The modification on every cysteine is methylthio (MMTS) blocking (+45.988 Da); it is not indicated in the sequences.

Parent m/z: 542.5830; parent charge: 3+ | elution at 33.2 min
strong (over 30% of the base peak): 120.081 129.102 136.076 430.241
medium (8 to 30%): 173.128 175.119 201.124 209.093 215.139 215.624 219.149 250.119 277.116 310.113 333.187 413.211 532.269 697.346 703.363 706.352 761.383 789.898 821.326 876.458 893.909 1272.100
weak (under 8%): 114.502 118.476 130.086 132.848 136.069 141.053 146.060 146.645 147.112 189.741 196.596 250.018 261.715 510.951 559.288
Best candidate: NYGDHYAVFEPGTR [very strong]
Modifications: none
Calculated mass: 1624.7270 Da
Mass error: +0.1 ppm
Explained intensity: 63%
Bonds covered: 7 of 13
Protein match: Isocitrate dehydrogenase [NAD] subunit gamma, mitochondrial-like isoform X1 (LOC103516741, A0A1S4EKI7)
Protein positions: 287-300
Taxon: Diaphorina citri
Order not shown by the fragments: N1-Y6, G12-T13
Identified fragments:
120.081 → Imm-F
136.076 → Imm-Y
175.119 → y1
215.624 → y4^2+
250.119 → a2
277.116 → internal FE
310.113 → internal GDH
333.187 → y3
413.211 → y4-17
430.241 → y4
559.288 → y5
706.352 → y6
821.326 → b7
876.458 → y8

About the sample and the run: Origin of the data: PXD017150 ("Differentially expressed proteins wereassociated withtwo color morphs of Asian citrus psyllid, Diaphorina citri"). Taxon: Diaphorina citri. The proteins underwent trypsin digestion. Data acquired on Q Exactive.